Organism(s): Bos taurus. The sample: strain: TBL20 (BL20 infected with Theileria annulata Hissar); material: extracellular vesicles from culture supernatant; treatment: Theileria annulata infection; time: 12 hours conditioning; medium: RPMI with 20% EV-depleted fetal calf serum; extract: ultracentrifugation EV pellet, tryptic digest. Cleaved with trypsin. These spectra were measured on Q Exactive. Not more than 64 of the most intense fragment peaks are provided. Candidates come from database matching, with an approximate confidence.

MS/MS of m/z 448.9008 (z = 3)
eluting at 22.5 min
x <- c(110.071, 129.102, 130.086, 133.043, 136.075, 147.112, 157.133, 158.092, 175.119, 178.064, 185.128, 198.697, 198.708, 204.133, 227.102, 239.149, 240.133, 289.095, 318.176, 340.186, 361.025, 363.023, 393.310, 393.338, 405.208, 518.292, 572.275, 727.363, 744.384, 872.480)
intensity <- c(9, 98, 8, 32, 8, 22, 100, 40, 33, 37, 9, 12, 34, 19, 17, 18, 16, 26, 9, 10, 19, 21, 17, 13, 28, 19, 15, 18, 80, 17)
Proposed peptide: ALC(cam)QKPEISNGK
Probability correct: 99%
Modifications: carbamidomethylation on C3
Elemental formula: C56H97N17O19S
Calculated monoisotopic mass: 1343.6867 Da
Cleavages seen: 8 of 11
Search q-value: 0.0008
Measured neutral mass: 1343.681 Da
Residues the ladder does not order: A1-L2, C3-Q4, P6-E7
Peak labels:
157.133,a2
129.102,y1-H2O
744.384,y7
133.043,imm. C(cam)
405.208,y4
289.095,internal-C(cam)Q
147.112,y1
518.292,y5
204.133,y2
727.363,y7-NH3
227.102,internal-PE
872.480,y8
572.275,y10-NH3^2+
340.186,internal-PEI
185.128,b2
318.176,y3
130.086,y1-NH3